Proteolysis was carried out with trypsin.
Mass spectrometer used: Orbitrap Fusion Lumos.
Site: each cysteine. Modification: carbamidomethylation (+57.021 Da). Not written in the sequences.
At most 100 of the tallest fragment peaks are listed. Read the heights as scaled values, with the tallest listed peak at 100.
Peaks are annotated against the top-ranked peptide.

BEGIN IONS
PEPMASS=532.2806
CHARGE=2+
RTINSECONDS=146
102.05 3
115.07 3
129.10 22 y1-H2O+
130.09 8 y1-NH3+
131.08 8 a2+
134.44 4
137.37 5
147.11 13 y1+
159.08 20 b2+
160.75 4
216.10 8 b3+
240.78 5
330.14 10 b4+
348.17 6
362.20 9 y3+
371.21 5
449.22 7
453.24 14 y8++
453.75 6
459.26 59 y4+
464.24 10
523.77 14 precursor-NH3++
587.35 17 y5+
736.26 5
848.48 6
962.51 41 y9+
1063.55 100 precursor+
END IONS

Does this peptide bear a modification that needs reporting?
No.

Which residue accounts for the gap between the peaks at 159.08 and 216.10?
The gap equals 57.02 and corresponds to glycine (G), which has a residue mass of 57.02.

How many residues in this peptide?
Number of residues: 10.

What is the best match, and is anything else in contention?
TGGNFKPSQK 99%

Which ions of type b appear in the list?
b2, b3 and b4.

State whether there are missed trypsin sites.
No missed sites.